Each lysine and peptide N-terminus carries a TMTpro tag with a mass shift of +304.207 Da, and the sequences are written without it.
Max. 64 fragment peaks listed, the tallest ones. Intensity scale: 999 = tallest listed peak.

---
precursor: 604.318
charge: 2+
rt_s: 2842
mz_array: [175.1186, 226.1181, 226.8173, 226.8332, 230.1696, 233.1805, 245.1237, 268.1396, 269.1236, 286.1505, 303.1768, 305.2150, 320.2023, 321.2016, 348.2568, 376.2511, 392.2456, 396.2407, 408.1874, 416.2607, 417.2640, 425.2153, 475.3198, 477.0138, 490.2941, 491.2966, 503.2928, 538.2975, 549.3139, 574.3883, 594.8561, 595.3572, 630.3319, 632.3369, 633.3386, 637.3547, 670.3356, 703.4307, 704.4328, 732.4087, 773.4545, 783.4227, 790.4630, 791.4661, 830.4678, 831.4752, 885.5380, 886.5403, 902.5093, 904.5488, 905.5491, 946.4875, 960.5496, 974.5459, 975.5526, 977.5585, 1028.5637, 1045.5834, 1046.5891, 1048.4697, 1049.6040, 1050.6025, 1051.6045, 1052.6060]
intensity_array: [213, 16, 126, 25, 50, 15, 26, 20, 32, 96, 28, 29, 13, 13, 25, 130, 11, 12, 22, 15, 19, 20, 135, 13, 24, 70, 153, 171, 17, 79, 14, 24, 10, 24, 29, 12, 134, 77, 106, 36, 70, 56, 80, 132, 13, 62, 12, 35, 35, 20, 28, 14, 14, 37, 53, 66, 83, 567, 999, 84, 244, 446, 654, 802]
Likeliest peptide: SYDIYSR
Probability: 0.90
Alternative assignments: none
PTMs: only the fixed ones | Monoisotopic mass: 1206.6205 Da | Share of listed intensity explained: 10% | Bond coverage: 5 of 6 | Protein match: ATP-dependent Clp protease proteolytic subunit (clpP, Q6MH11) | Position in protein: 28-34 | Organism: Bdellovibrio bacteriovorus | Order not shown by the fragments: Y2-D3
Marked peaks: 175.1186 y(1)+; 245.1237 y(2)-NH3+; 305.2150 intact tag; 392.2456 b(1)+; 408.1874 y(3)-NH3+; 425.2153 y(3)+; 538.2975 y(4)+; 670.3356 b(3)+; 783.4227 b(4)+; 946.4875 b(5)+
Likely also present: AVVESIQR, charge 2, m/z 603.36; its peaks: 303.1768 y(2)+; 416.2607 y(3)+; 475.3198 b(2)+; 503.2928 y(4)+; 574.3883 b(3)+; 632.3369 y(5)+; 703.4307 b(4)+; 790.4630 b(5)+; 830.4678 y(7)+

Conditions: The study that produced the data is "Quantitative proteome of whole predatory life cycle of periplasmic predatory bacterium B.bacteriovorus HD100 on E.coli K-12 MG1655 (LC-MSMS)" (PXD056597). Source organism: Bdellovibrio bacteriovorus HD100. Sample conditions: strain: HD100 and K-12 MG1655; material: cell pellet; genotype: wild type; medium: Ca/HEPES buffer. The enzyme used for digestion was trypsin. Mass spectrometer: Orbitrap Fusion Lumos.